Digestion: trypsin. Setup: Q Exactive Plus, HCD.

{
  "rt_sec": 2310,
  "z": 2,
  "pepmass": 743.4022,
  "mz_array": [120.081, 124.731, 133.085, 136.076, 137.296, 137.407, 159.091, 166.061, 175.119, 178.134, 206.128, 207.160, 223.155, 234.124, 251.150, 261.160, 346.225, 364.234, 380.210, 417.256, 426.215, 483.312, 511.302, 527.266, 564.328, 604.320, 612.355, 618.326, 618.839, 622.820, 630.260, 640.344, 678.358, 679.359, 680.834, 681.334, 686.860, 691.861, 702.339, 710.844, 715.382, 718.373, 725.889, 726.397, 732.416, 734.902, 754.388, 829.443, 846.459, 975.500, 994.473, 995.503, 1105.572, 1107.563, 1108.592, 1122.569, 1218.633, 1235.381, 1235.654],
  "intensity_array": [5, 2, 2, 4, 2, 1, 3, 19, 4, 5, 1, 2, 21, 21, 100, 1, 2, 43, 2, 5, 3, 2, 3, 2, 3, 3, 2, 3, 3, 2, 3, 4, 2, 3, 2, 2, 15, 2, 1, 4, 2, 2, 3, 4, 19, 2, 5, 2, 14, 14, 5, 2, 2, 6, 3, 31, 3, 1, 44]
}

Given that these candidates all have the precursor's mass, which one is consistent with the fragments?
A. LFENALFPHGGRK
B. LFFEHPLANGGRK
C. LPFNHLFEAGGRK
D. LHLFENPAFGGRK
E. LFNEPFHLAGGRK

The answer is D, LHLFENPAFGGRK. The number of matched b and y ions is 3 for A, 3 for B, 2 for C, 14 for D and 3 for E.

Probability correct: 0.99
Matched peaks: 120.08: immonium F, 223.16: a2, 251.15: b2, 261.16: internal-LF, 346.23: b3-H2O, 364.23: b3, 417.26: y4, 511.30: b4, 564.33: y5, 618.33: y11++, 640.34: b5, 686.86: y12++, 715.38: y7-NH3, 726.40: a6, 732.42: y7, 754.39: b6, 846.46: y8, 975.50: y9, 1122.57: y10, 1218.63: y11-NH3, 1235.65: y11